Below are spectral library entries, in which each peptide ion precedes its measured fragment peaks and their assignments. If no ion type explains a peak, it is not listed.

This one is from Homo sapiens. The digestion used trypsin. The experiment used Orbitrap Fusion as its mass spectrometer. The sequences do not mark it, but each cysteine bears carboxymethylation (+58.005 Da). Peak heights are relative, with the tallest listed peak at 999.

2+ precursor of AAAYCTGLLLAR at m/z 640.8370
115.087 210 a2
136.075 470 imm. Y
143.082 411 b2
214.120 258 b3
472.330 192 y4
642.440 322 y6
743.478 414 y7
904.496 999 y8
1067.557 516 y9
Conf.: 0.99

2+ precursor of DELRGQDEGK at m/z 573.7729
129.102 528 y1-H2O
130.086 149 y1-NH3
147.112 239 y1
186.124 108 y2-H2O
187.107 100 y2-NH3
204.134 699 y2
217.081 145 a2
245.079 136 b2
315.166 309 y3-H2O
333.179 290 y3
451.743 194 y8++
514.264 131 b4
516.261 124 y9++
699.349 196 b6
814.373 999 b7
915.424 158 a8
943.421 429 b8
1000.441 184 b9
Conf.: 0.99

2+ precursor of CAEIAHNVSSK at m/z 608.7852
110.071 494 imm. H
129.102 999 y1-H2O
147.112 429 y1
205.065 465 a2
233.060 431 b2
362.101 561 b3
534.288 351 y5
671.346 442 y6
742.390 548 y7
855.473 490 y8
Conf.: 0.99